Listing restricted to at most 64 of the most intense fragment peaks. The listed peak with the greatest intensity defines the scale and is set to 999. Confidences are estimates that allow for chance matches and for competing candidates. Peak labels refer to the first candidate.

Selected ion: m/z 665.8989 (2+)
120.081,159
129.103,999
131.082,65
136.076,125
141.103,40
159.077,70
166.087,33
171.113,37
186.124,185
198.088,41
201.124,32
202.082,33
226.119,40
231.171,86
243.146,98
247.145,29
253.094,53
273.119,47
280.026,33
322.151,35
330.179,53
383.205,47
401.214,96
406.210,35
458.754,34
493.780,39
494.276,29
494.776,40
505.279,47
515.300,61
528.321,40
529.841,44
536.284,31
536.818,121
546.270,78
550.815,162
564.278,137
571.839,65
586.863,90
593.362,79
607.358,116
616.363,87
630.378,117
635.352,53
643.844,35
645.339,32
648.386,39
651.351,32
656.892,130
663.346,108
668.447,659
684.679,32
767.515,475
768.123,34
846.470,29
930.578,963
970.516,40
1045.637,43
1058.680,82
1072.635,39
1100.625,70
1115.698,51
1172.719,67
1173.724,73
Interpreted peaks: 131.082 = a2, 136.076 = imm. Y, 159.077 = b2, 186.124 = int. GK, 198.088 = b3-H2O, 202.082 = int. SGG, 231.171 = y2, 243.146 = int. GGK, 273.119 = b4, 330.179 = int. SGGK, 383.205 = b5-H2O, 401.214 = b5, 406.210 = int. GGKY, 458.754 = b9++, 494.276 = b10++, 529.841 = y9++, 536.284 = a6, 546.270 = b6-H2O, 550.815 = b11++, 564.278 = b6, 586.863 = y11++, 607.358 = b12++, 630.378 = y12++, 635.352 = a7, 645.339 = b7-H2O, 656.892 = precursor-H2O++, 663.346 = b7, 668.447 = y6, 767.515 = y7, 930.578 = y8, 970.516 = b10-NH3, 1058.680 = y9, 1072.635 = a11, 1100.625 = b11, 1115.698 = y10, 1172.719 = y11, 1173.724 = y11 isotope
Leading candidate: ASGGKYVPRAILV (confidence 0.99)
Modifications: none; Molecular formula: C61H103N17O16; Calculated mass: 1329.7769 Da; Mass error: +4.8 ppm; Explained intensity: 67%; Backbone bonds with an ion: 11 of 12; Cleavage: one end was not made by the enzyme

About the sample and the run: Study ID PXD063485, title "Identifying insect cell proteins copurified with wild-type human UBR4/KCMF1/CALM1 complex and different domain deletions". Sampled organism(s): Trichoplusia ni. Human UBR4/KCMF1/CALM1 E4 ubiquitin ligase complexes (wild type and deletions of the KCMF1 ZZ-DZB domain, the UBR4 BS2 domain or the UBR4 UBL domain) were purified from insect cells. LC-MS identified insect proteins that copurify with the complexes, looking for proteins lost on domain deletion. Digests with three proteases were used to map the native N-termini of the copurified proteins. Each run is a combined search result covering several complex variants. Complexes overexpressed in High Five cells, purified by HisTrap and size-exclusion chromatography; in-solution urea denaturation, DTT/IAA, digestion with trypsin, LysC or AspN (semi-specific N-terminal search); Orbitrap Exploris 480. Experimental condition: strain: High Five cells; material: purified recombinant human UBR4/KCMF1/CALM1 complex with copurified insect proteins; extract: HisTrap affinity and size-exclusion purification. The protease used was Asp-N. The instrument was Orbitrap Exploris 480, and the fragmentation method was HCD.